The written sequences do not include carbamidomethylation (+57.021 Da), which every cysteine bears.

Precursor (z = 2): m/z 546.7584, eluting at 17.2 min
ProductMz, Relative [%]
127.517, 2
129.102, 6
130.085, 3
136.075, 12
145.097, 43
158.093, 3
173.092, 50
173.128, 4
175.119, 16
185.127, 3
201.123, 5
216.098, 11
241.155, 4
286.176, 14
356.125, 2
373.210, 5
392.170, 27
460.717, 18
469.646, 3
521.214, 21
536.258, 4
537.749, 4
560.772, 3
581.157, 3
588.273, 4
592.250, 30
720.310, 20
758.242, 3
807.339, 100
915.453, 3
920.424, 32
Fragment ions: {"y1 +R": 175.119, "y3 +GC": 392.170, "y4 +E": 521.214, "y5 +A": 592.250, "y6 +Q": 720.310, "y7 +S": 807.339, "y8 +I": 920.424, "y8²⁺": 460.717, "b2 +TA": 173.092, "b3 +I": 286.176, "b4 +S": 373.210, "y1-NH3": 158.093, "a2": 145.097, "prec-H2O²⁺": 537.749, "int IS-CO": 173.128, "int AI": 185.127, "int IS": 201.123, "int SQ": 216.098}
ID: TAISQAEGCR
How sure: very strong, 99%
Elemental formula: C42H73N15O17S
Monoisotopic mass: 1091.5030 Da
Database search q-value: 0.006
Protein match: Transportin (tnpo, Q55CQ7)
Protein positions: 279-288
Peptide ends: one end was not made by the enzyme
Order taken from the database: T1-A2, G8-C9

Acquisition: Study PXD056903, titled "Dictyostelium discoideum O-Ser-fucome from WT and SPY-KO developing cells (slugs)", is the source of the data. Sampled organism(s): Dictyostelium discoideum. The protease here was trypsin. Spectra from Q Exactive Plus, fragmentation method HCD.